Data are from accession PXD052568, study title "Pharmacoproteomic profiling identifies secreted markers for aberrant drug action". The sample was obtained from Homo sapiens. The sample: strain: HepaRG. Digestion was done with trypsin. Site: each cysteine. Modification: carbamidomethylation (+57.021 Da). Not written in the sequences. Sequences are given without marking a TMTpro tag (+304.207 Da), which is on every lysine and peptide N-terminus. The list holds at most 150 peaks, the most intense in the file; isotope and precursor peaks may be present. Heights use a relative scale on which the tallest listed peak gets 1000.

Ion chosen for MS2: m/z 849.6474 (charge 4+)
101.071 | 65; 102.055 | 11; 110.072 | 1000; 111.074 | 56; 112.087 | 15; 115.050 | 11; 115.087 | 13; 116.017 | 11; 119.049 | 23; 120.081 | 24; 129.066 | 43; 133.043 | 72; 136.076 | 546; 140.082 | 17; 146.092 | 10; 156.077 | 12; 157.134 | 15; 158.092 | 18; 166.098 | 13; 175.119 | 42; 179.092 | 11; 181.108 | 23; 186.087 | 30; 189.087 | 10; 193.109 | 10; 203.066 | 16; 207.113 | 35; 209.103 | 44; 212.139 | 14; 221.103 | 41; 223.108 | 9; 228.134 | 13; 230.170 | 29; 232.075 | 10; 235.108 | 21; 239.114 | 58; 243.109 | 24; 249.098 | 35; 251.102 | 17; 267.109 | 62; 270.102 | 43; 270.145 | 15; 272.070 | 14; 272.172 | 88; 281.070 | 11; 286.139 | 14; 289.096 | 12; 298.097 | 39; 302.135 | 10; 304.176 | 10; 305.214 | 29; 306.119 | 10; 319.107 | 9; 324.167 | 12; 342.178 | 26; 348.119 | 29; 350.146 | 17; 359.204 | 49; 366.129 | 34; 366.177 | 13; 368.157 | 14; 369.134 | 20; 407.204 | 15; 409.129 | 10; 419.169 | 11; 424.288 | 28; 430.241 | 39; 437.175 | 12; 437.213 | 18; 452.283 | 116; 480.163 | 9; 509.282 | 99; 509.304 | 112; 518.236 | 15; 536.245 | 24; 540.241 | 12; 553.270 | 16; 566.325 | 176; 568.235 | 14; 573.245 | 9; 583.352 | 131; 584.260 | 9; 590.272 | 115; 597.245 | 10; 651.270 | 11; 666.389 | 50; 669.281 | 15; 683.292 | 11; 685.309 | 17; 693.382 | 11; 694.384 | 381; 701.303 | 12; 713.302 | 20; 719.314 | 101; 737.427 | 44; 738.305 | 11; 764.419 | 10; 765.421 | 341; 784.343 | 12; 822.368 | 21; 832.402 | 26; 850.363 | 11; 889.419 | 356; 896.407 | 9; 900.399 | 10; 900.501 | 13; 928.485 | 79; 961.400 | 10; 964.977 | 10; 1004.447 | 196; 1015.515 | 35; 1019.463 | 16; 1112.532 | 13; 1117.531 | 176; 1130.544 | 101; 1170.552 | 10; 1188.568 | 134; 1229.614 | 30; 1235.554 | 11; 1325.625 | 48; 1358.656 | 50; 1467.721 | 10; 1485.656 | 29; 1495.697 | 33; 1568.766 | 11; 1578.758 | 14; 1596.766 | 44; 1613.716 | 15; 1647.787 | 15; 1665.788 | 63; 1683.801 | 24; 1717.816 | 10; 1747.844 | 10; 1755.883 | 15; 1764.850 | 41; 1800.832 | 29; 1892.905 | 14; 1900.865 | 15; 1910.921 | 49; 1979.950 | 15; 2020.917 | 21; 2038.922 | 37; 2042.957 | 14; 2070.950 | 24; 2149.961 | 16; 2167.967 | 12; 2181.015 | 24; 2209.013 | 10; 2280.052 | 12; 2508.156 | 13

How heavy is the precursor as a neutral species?
Subtract 1.00728 from the m/z and multiply the result by 4: 3394.560 Da.

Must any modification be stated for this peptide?
The answer is no.

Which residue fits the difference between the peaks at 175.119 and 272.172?
For a gap of 97.053, the match is proline (P), with residue mass 97.053.

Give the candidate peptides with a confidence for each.
FGGQAYSDVEHTSVQCHALDGIECASPR [almost certain]

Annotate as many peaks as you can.
175.119 (y1 +R), 272.172 (y2 +P), 359.204 (y3 +S), 430.241 (y4 +A), 590.272 (y5 +C), 719.314 (y6 +E), 832.402 (y7 +I), 889.419 (y8 +G), 1004.447 (y9 +D), 1117.531 (y10 +L), 1188.568 (y11 +A), 1325.625 (y12 +H), 1485.656 (y13 +C), 1613.716 (y14 +Q), 1900.865 (y17 +TSV), 1019.463 (y18^2 +H), 452.283 (b1 +F), 509.304 (b2 +G), 566.325 (b3 +G), 694.384 (b4 +Q), 765.421 (b5 +A), 928.485 (b6 +Y), 1015.515 (b7 +S), 1130.544 (b8 +D), 1229.614 (b9 +V), 1358.656 (b10 +E), 1596.766 (b12 +HT), 1683.801 (b13 +S), 1910.921 (b15 +VQ), 2070.950 (b16 +C), 158.092 (y1-NH3), 342.178 (y3-NH3), 207.113 (y4-NH3^2), 573.245 (y5-NH3), 701.303 (y6-H2O), 1170.552 (y11-H2O), 1112.532 (b8-H2O), 1578.758 (b12-H2O), 1665.788 (b13-H2O), 1764.850 (b14-H2O), 1892.905 (b15-H2O), 424.288 (a1), 666.389 (a4), 737.427 (a5), 1568.766 (a12), 2042.957 (a16), 115.050 (internal-GG), 181.108 (internal-HA-CO), 186.087 (internal-GQ), 189.087 (internal-TS), 203.066 (internal-SD), 209.103 (internal-HA), 221.103 (internal-HT-H2O), 223.108 (internal-YS-CO), 228.134 (internal-VQ), 232.075 (internal-CA), 235.108 (internal-AY), 239.114 (internal-HT), 243.109 (internal-GGQ), 249.098 (internal-EH-H2O), 251.102 (internal-YS), 267.109 (internal-EH), 270.102 (internal-CH-CO), 286.139 (internal-LDG), 289.096 (internal-QC), 298.097 (internal-CH), 302.135 (internal-SDV), 319.107 (internal-CAS), 348.119 (internal-YSD-H2O), 350.146 (internal-EHT-H2O), 366.129 (internal-YSD), 366.177 (internal-VEH), 368.157 (internal-EHT), 369.134 (internal-CHA), 437.213 (internal-HALD), 101.071 (immonium Q), 102.055 (immonium E), 110.072 (immonium H), 112.087 (immonium R-NH3), 120.081 (immonium F), 133.043 (immonium C(cam)), 136.076 (immonium Y), 305.214 (whole tag), 111.074 (immonium H isotope)